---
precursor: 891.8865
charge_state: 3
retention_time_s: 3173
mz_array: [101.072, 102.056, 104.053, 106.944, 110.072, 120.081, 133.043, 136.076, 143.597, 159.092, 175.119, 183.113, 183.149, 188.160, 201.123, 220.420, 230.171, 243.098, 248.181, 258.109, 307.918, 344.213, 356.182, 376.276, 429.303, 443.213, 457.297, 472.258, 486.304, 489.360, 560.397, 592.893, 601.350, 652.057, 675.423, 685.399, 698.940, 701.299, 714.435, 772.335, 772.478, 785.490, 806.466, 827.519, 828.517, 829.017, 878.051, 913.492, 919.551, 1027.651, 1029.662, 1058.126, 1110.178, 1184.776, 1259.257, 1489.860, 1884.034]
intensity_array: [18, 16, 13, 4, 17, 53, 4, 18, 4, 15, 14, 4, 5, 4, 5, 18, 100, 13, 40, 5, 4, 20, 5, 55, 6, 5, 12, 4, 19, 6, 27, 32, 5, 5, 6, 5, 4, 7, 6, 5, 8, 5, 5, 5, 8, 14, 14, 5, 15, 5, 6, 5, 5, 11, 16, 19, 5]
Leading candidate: [TMT6plex]-NLGSLLK[TMT6plex]PGGFLVIMDALK[TMT6plex]
Match confidence: confident
Modified residues: a TMT 6/10/11-plex tag on the N-terminus, a TMT 6/10/11-plex tag on K7 and a TMT 6/10/11-plex tag on K19
Matched intensity: 59%
Protein: Nicotinamide N-methyltransferase (NNMT, P40261)
Location: 182-200
Organism: Homo sapiens
Neutral mass: 2672.638 Da
Peak labels:
376.276	y1
489.360	y2
560.397	y3
675.423	y4
806.466	y5
919.551	y6
1489.860	y12
344.213	b1
457.297	b2
601.350	b4
714.435	b5
827.519	b6
1184.776	b7
592.893	b7^2+
828.517	b12^2+
878.051	b13^2+
429.303	a2
183.113	int. SL-H2O
201.123	int. SL
472.258	int. PGGFL
104.053	M immonium
120.081	F immonium
230.171	intact tag
829.017	b12^2+ M+1

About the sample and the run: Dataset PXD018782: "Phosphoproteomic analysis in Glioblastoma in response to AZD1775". Species of origin: Homo sapiens. Proteolytic enzyme: trypsin. Fragmentation type: HCD.